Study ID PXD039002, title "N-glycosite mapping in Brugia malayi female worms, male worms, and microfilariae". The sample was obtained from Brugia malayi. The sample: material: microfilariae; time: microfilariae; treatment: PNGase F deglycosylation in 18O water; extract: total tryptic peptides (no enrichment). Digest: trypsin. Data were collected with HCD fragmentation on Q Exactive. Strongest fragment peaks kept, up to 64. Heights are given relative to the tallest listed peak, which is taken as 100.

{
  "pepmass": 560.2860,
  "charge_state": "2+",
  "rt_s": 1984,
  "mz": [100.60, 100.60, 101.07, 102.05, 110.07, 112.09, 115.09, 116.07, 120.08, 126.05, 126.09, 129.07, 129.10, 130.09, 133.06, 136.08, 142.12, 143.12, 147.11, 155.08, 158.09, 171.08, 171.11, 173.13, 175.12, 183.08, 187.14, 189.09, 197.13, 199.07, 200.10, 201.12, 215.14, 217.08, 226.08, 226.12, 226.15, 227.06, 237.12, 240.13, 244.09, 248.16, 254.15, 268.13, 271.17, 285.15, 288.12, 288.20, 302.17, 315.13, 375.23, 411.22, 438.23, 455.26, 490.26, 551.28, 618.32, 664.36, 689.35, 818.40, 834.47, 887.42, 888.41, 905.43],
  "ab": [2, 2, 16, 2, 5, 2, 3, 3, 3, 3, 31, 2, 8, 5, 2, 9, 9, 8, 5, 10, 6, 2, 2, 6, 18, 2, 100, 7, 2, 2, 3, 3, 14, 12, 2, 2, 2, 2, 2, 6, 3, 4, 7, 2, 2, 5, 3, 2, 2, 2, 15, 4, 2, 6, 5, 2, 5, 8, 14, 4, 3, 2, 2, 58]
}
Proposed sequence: TISEAQDSLR - near certain
Modifications: none
Chemical formula: C45H78N14O19
Calculated monoisotopic mass: 1118.5568 Da
Mass error: +0.6 ppm
Explained intensity: 65%
Bonds covered: 8 of 9
Source protein: BMA-LAM-2, isoform d (bma-lam-2, A0A0J9XNX7)
Location: 1541-1550
Order not fixed by the main ion series: T1-I2
Labelled peaks: imm. Q 101.07; imm. E 102.05; imm. R-NH3 112.09; y1-NH3 158.09; int. IS-CO 173.13; y1 175.12; a2 187.14; int. SE-CO 189.09; b2-H2O 197.13; int. SE-H2O 199.07; int. AQ 200.10; int. IS 201.12; b2 215.14; int. SE 217.08; int. QD 244.09; y2-NH3 271.17; int. SEA 288.12; y2 288.20; b3 302.17; int. AQD 315.13; y3 375.23; y4 490.26; parent-H2O^2+ 551.28; y5 618.32; y6 689.35; y7 818.40; y8-H2O 887.42; y8-NH3 888.41; y8 905.43